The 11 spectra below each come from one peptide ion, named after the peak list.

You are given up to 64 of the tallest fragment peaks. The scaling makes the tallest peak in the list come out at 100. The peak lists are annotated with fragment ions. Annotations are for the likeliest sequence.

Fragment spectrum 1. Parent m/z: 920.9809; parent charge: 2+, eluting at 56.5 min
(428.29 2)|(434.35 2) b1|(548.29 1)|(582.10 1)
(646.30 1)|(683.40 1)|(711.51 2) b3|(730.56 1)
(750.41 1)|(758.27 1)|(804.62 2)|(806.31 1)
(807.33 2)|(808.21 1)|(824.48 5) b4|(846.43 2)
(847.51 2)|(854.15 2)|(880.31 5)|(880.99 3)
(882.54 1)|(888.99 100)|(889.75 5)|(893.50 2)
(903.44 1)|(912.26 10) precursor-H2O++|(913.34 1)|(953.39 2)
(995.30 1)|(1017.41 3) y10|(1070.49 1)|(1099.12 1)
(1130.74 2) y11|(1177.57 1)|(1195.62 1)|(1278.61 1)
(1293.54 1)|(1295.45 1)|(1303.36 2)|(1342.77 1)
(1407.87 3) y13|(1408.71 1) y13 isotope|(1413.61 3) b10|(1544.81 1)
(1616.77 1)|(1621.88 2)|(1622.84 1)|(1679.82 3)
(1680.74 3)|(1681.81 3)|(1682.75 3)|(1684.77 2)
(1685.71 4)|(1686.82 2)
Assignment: [+304.2071]-ENYLGNSLM[+15.9949]APVGR
Chance of being right: 0.99
Other possibilities: none found
Modifications: a TMTpro tag on the N-terminus and oxidation on M9
Molecular formula: C73[13C]7H130N20[15N]2O25S
Explained intensity: 15%
Organism: Homo sapiens

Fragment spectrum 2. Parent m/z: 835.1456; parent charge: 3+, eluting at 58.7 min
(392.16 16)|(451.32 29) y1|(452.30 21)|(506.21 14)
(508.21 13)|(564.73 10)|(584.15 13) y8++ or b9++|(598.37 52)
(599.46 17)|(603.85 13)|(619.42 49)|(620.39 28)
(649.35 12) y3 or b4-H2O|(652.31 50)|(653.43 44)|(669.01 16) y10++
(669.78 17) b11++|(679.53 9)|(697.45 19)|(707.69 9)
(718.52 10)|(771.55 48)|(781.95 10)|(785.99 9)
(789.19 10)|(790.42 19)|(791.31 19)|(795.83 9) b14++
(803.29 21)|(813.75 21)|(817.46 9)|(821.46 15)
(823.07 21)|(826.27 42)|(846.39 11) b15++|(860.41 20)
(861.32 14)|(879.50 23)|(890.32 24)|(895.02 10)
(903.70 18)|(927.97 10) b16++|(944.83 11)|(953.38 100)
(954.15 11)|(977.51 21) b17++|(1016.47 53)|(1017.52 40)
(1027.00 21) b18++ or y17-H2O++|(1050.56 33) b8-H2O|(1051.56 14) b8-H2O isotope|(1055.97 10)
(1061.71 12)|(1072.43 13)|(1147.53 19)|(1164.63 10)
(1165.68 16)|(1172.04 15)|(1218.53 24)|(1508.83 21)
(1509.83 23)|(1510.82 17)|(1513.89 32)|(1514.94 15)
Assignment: [+304.2071]-GAPHASDQVLGPGVTYVVK[+304.2071]
Chance of being right: 0.90
Other possibilities: none found
Modifications: a TMTpro tag on the N-terminus and a TMTpro tag on K19
Molecular formula: C101[13C]14H185N25[15N]4O32
Explained intensity: 15%
Organism: Homo sapiens

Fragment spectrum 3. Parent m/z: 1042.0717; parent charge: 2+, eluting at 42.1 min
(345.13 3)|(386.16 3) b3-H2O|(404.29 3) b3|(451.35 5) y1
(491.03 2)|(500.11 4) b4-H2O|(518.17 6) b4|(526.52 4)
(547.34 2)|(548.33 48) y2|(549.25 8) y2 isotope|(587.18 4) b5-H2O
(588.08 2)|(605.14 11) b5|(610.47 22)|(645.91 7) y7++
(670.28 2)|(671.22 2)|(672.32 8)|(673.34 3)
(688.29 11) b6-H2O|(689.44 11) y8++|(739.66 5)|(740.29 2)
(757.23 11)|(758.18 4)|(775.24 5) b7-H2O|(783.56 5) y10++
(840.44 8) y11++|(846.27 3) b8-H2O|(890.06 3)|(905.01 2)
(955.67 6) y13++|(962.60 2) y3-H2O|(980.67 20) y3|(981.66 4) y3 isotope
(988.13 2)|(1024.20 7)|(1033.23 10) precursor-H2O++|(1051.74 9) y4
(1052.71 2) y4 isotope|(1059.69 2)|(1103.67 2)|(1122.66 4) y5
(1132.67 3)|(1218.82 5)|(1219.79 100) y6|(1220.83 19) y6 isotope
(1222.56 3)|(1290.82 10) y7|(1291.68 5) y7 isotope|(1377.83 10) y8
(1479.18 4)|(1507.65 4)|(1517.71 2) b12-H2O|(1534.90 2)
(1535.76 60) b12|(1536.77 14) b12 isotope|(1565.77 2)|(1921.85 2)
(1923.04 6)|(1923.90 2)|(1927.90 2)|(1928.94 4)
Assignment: [+42.0106]-MTENSTSAPAAK[+304.2071]PK[+304.2071]
Chance of being right: 0.99
Other possibilities: none found
Modifications: acetylation on the N-terminus, a TMTpro tag on K12 and a TMTpro tag on K14
Molecular formula: C77[13C]14H153N19[15N]4O29S
Explained intensity: 77%
Organism: Homo sapiens

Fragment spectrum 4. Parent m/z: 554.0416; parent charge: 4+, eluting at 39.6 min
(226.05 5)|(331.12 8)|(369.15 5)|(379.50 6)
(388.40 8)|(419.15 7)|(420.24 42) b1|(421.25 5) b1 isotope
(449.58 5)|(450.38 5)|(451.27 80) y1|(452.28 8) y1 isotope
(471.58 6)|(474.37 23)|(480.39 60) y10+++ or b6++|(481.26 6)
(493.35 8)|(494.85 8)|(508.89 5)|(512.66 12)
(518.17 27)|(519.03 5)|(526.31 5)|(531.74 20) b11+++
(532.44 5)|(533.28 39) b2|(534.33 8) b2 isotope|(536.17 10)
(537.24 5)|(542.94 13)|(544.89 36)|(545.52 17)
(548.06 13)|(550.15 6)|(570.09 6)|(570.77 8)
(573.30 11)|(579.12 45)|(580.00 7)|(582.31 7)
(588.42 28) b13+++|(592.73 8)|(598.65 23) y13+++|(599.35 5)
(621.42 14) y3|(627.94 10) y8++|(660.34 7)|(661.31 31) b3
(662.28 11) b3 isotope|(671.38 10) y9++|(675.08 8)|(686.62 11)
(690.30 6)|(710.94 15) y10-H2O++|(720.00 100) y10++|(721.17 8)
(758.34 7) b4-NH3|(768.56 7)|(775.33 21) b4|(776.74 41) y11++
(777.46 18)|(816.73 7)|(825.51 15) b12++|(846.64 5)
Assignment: [+304.2071]-DLQNPSDHHEDGIK[+304.2071]
Chance of being right: 0.99
Other possibilities: none found
Modifications: a TMTpro tag on the N-terminus and a TMTpro tag on K14
Molecular formula: C82[13C]14H151N23[15N]4O32
Explained intensity: 57%
Organism: Homo sapiens

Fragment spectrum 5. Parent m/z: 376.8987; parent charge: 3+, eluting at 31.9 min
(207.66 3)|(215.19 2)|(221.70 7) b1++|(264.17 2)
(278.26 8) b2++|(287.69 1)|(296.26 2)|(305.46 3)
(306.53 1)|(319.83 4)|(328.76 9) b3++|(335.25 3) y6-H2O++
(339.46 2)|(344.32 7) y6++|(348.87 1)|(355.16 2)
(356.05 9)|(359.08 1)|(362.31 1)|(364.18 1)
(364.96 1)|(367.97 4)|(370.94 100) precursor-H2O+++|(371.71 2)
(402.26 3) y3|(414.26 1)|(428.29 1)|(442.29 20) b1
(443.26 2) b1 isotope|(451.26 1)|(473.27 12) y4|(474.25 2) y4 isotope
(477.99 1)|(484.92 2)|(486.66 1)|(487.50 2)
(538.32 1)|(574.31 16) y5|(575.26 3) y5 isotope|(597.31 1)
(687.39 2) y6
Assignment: [+304.2071]-HLTAQVR
Chance of being right: 0.99
Other possibilities: none found
Modifications: a TMTpro tag on the N-terminus
Molecular formula: C43[13C]7H86N14[15N]2O13
Explained intensity: 78%
Organism: Homo sapiens

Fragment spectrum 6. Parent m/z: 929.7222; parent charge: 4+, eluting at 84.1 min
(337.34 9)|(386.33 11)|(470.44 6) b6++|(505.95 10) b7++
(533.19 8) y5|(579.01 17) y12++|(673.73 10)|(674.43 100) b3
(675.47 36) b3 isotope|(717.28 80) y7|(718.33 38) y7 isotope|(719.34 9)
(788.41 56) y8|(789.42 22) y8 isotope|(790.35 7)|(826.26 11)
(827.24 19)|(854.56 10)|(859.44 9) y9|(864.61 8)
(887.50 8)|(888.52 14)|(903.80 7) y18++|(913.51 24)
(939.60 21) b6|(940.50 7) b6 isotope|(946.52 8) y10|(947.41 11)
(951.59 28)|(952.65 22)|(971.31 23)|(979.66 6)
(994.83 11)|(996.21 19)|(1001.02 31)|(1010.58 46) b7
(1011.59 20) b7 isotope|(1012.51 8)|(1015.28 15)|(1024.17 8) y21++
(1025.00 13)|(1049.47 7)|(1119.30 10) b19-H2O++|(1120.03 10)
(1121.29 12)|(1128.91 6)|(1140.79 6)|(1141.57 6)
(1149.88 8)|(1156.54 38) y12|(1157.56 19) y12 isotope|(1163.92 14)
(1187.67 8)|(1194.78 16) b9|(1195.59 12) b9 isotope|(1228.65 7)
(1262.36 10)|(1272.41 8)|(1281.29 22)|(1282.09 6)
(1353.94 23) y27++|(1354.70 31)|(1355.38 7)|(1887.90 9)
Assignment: [+304.2071]-QLQPPAAPSPQSYGSPASWSFAPLSAAPSPSSSR
Chance of being right: 0.90
Other possibilities: none found
Modifications: a TMTpro tag on the N-terminus
Molecular formula: C160[13C]7H252N42[15N]2O52
Explained intensity: 55%
Organism: Homo sapiens

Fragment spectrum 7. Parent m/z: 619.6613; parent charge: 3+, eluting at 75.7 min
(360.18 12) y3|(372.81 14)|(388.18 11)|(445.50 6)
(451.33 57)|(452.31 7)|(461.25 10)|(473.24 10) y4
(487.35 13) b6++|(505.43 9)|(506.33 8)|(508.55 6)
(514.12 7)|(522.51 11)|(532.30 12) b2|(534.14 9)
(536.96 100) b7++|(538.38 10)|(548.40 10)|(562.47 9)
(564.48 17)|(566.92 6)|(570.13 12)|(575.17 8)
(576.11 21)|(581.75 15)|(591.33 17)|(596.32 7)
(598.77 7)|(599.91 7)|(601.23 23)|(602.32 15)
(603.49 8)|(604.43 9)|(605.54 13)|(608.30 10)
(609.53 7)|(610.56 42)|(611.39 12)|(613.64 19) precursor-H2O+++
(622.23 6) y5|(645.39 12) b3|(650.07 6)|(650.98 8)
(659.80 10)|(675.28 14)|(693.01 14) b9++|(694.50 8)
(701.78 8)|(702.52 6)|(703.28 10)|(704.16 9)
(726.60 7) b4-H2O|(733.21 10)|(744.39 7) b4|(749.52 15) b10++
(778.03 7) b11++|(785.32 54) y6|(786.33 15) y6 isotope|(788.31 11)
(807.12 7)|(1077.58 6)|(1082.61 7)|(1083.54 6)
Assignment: [+304.2071]-VQLVDNVYC[+45.9877]IGQR
Chance of being right: 0.99
Other possibilities: none found
Modifications: a TMTpro tag on the N-terminus and methylthio (MMTS) blocking on C9
Molecular formula: C74[13C]7H134N20[15N]2O23S2
Explained intensity: 35%
Organism: Homo sapiens

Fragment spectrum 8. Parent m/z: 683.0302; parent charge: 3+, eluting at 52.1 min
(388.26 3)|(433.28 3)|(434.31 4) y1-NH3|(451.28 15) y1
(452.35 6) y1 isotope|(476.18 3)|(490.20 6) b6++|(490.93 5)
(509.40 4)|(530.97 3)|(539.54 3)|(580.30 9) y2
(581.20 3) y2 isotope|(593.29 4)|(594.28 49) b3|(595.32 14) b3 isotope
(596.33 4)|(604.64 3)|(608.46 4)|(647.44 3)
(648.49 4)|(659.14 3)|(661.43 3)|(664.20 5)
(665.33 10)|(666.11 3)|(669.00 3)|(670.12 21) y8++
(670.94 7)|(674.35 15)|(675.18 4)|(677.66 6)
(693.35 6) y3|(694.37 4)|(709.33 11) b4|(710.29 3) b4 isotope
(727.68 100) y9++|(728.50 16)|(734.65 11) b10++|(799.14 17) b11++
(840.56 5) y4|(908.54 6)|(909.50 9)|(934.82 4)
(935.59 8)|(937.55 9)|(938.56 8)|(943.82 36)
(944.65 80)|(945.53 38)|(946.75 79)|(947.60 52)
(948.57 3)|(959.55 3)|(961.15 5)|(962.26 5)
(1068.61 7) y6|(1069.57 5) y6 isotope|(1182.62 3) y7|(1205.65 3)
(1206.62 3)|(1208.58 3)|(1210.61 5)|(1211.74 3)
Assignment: [+304.2071]-SSDDRNPMFLEK[+304.2071]
Chance of being right: 0.99
Other possibilities: none found
Modifications: a TMTpro tag on the N-terminus and a TMTpro tag on K12
Molecular formula: C76[13C]14H145N19[15N]4O28S
Explained intensity: 38%
Organism: Homo sapiens

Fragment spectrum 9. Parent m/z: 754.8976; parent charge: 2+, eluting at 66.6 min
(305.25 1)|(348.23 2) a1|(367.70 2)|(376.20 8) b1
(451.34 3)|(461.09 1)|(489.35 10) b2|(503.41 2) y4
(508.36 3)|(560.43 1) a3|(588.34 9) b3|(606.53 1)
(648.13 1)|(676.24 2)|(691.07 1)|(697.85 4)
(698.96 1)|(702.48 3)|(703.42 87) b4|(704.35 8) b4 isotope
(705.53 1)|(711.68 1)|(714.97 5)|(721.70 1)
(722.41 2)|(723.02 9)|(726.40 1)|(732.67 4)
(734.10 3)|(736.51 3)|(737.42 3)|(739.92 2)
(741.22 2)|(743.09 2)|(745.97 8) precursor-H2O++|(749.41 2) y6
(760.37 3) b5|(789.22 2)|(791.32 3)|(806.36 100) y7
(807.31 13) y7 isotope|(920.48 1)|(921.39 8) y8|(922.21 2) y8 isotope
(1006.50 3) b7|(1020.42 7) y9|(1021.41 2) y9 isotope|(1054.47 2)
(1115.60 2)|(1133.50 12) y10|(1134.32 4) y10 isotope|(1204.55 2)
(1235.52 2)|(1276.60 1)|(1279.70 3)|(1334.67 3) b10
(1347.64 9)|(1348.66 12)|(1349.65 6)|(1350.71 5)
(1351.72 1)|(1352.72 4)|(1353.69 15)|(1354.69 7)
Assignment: [+304.2071]-ALVDGPC[+45.9877]TQVR
Chance of being right: 0.99
Other possibilities: none found
Modifications: a TMTpro tag on the N-terminus and methylthio (MMTS) blocking on C7
Molecular formula: C57[13C]7H110N16[15N]2O19S2
Explained intensity: 67%
Organism: Homo sapiens

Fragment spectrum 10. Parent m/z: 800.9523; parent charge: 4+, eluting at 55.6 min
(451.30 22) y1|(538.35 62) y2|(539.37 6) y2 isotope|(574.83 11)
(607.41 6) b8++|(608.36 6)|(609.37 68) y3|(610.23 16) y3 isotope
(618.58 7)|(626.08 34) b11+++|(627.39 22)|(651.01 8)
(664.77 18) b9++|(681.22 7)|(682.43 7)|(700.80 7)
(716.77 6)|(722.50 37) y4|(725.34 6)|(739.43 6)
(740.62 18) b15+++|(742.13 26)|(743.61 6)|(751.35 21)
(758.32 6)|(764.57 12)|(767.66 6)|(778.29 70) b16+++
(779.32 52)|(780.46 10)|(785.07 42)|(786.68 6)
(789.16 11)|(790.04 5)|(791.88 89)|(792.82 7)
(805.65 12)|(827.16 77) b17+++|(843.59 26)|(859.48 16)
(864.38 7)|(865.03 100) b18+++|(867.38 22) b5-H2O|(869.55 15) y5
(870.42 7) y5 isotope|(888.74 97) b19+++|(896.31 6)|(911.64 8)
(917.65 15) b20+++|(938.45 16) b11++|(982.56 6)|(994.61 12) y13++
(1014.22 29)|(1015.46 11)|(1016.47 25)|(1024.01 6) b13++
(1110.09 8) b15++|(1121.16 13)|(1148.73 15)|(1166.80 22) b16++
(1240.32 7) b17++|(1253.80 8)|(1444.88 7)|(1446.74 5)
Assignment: [+304.2071]-RNPNVNLTDK[+304.2071]DGNTALM[+15.9949]IASK[+304.2071]
Chance of being right: 0.99
Other possibilities: none found
Modifications: a TMTpro tag on the N-terminus, a TMTpro tag on K10, oxidation on M17 and a TMTpro tag on K21
Molecular formula: C118[13C]21H237N33[15N]6O43S
Explained intensity: 56%
Organism: Homo sapiens

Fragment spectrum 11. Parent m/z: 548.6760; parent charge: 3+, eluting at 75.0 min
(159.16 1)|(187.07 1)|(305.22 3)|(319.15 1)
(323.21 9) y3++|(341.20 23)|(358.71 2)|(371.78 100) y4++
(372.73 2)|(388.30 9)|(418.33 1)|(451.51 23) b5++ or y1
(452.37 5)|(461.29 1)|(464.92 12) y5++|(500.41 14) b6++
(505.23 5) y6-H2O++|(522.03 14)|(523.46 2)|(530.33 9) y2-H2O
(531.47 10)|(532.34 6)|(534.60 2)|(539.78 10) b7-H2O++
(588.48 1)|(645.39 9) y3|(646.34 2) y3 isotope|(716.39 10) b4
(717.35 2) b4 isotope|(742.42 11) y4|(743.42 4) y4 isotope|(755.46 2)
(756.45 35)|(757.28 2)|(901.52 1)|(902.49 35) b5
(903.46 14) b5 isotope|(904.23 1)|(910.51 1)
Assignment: [+304.2071]-LQAVWPPPK[+304.2071]
Chance of being right: 0.99
Other possibilities: none found
Modifications: a TMTpro tag on the N-terminus and a TMTpro tag on K9
Molecular formula: C67[13C]14H128N14[15N]4O17
Explained intensity: 68%
Organism: Homo sapiens

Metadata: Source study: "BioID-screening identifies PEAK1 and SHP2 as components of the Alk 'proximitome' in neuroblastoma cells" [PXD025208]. The sample was prepared from Homo sapiens. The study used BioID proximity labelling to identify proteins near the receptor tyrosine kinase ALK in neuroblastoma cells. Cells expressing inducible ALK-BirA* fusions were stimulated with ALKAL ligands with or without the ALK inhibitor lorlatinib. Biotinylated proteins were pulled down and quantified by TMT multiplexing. The sample: strain: neuroblastoma cell line expressing inducible ALK-BirA*; material: cells; extract: streptavidin pull-down of biotinylated proteins. Proteins were subjected to digestion with trypsin. Spectra were recorded on Orbitrap Fusion Lumos using CID fragmentation. Fragment tolerance: 0.5 m/z.